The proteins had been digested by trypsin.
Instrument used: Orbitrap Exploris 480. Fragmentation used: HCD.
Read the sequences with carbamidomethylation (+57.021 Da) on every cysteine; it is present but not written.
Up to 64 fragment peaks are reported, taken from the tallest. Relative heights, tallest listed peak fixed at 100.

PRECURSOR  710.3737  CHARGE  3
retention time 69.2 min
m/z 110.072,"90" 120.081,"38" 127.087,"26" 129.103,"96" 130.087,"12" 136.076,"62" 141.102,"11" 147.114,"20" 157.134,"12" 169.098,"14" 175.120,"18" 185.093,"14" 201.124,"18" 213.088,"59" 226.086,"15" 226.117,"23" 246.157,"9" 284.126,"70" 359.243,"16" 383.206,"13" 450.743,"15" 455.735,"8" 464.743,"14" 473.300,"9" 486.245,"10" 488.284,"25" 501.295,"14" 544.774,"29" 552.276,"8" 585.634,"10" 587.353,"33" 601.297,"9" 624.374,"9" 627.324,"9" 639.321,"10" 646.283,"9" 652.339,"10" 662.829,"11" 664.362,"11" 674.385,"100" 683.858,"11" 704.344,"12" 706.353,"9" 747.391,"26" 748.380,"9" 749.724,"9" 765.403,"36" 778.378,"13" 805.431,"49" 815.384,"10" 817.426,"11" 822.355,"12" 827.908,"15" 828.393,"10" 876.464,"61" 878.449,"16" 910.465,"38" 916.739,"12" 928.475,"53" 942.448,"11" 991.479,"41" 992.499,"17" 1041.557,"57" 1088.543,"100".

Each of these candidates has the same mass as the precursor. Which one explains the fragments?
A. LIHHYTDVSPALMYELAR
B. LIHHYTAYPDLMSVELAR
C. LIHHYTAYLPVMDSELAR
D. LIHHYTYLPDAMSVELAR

Answer: D (LIHHYTYLPDAMSVELAR). The matched b and y ions number 8 for A, 12 for B, 8 for C and 20 for D.

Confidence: confident
What each peak is: immonium H at 110.072 | immonium Y at 136.076 | y1 at 175.120 | PD-CO internal at 185.093 | PD internal at 213.088 | y2 at 246.157 | PDA internal at 284.126 | y3 at 359.243 | b6++ at 383.206 | b7-H2O++ at 455.735 | b7++ at 464.743 | a4 at 473.300 | y4 at 488.284 | b4 at 501.295 | y10++ at 544.774 | y5 at 587.353 | b10++ at 627.324 | b11++ at 662.829 | b5 at 664.362 | y6 at 674.385 | b6-H2O at 747.391 | b6 at 765.403 | y7 at 805.431 | y8 at 876.464 | b7-H2O at 910.465 | b7 at 928.475 | y9 at 991.479 | b8 at 1041.557 | y10 at 1088.543